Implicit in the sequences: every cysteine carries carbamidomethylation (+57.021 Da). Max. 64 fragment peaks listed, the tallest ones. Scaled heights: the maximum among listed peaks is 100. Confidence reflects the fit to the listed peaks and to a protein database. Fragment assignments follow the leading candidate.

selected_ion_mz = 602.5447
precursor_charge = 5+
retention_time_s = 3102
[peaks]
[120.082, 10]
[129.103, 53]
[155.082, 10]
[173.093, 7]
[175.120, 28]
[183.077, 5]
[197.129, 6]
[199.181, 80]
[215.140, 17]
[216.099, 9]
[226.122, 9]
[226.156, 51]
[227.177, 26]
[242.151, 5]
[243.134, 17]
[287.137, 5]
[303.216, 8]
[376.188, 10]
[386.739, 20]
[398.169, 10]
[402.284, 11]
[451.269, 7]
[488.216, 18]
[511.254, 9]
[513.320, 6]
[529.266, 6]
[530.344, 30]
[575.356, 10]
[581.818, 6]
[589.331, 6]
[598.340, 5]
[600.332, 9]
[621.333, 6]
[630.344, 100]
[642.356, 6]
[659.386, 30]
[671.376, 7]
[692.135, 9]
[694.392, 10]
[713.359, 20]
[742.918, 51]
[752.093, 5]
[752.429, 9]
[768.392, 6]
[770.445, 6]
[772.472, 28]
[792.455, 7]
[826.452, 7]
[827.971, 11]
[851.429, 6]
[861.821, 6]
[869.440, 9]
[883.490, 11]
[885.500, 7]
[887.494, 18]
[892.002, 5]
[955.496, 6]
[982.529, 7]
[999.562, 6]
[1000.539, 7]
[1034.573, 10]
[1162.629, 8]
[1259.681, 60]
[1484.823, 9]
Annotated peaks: y1 at 175.12; y2 at 303.22; y3 at 402.28; y4 at 530.34; y5 at 659.39; y6 at 772.47; y6²⁺ at 386.74; y7 at 887.49; y8 at 1034.57; y10 at 1162.63; y10²⁺ at 581.82; y11 at 1259.68; y11²⁺ at 630.34; y12²⁺ at 694.39; y13 at 1484.82; y13²⁺ at 742.92; y14²⁺ at 792.46; y15²⁺ at 827.97; y16²⁺ at 892.00; y20³⁺ at 752.09; b2 at 227.18; y4-NH3 at 513.32; y11-H2O²⁺ at 621.33; y16-NH3²⁺ at 883.49; a2 at 199.18; int. PG at 155.08; int. VP at 197.13; int. TL at 215.14; int. SQ at 216.10; int. PGA at 226.12; int. PK at 226.16; int. QL at 242.15; int. LE at 243.13; int. ASQ at 287.14; int. FDL at 376.19; int. PKPGA at 451.27; int. PGAFD at 488.22; int. PKPGAF at 598.34; immonium F at 120.08; y20³⁺+i at 752.43
Shortlist: {"ILEASQLKETLQAVPKPGAFDLEQVKR": "almost certain, 99%"}
Modified residues: none
Monoisotopic mass: 3007.6706 Da
Mass error: +5.5 ppm
Share of listed intensity explained: 77%
Cleavages seen: 17 of 26
Precursor neutral mass: 3007.687 Da
Residues whose order the peaks leave open: E3-L7, K8-L11, G18-A19

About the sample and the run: The biological material was derived from Homo sapiens. Digest: trypsin. Fragmentation used: HCD.